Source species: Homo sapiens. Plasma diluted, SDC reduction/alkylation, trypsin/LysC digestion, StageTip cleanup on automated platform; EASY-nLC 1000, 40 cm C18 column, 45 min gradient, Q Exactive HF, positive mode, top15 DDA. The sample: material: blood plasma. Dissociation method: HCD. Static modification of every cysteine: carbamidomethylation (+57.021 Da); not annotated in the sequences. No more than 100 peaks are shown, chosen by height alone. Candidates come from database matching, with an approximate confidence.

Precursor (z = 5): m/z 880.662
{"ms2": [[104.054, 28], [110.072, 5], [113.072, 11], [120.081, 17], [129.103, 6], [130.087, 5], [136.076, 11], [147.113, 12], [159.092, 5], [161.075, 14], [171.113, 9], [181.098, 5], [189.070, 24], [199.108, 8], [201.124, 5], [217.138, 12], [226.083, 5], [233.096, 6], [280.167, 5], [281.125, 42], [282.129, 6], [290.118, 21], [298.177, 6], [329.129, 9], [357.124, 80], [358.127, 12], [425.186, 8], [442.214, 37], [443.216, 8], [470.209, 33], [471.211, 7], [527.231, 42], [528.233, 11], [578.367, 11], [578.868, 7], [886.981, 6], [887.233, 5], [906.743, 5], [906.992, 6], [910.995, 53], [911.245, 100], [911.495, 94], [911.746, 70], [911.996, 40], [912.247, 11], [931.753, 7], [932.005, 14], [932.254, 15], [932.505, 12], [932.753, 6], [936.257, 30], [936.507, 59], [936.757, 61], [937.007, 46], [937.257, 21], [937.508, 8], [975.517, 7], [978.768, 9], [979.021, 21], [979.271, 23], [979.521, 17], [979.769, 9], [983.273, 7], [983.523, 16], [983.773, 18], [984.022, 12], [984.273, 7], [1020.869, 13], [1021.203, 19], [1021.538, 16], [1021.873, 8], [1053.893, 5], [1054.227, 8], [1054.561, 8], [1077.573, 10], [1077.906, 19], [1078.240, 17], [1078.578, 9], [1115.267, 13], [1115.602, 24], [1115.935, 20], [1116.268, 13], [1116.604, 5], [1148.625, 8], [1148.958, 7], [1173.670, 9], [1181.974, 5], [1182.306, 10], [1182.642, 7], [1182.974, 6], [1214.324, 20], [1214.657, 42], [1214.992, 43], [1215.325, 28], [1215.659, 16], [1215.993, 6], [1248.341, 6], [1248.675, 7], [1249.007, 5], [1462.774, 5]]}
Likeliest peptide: (-17.03)-QNMIGMTPTVIAVHYLDETEQWEKFGLEKRQGALELIK
Match probability: 99%
Lower-ranked matches: n/a
PTMs: cyclisation to pyroglutamate on the N-terminus
Source protein: Complement C3 (C3, P01024)
Position in protein: 1013-1050
What each peak is:
104.05 → immonium M
110.07 → immonium H
120.08 → immonium F
129.10 → y1-H2O
130.09 → y1-NH3
136.08 → immonium Y
147.11 → y1
159.09 → immonium W
226.08 → b2
280.17 → internal-PTV-H2O
290.12 → internal-GMT
298.18 → internal-PTV
329.13 → a3
357.12 → b3
358.13 → b3 isotope
442.21 → a4
443.22 → a4 isotope
470.21 → b4
471.21 → b4 isotope
527.23 → b5
528.23 → b5 isotope
578.37 → y10(2+)
578.87 → y10(2+) isotope
1020.87 → y25(3+)
1021.20 → y25(3+) isotope
1021.54 → y25(3+) 2nd isotope
1021.87 → y25(3+) 3rd isotope
1053.89 → y26(3+)
1054.23 → y26(3+) isotope
1054.56 → y26(3+) 2nd isotope
1077.57 → y27(3+)
1077.91 → y27(3+) isotope
1078.24 → y27(3+) 2nd isotope
1078.58 → y27(3+) 3rd isotope
1115.27 → y28(3+)
1115.60 → y28(3+) isotope
1115.94 → y28(3+) 2nd isotope
1116.27 → y28(3+) 3rd isotope
1181.97 → y30(3+)
1182.31 → y30(3+) isotope
1182.64 → y30(3+) 2nd isotope
1182.97 → y30(3+) 3rd isotope
1214.32 → y31(3+)
1214.66 → y31(3+) isotope
1214.99 → y31(3+) 2nd isotope
1215.33 → y31(3+) 3rd isotope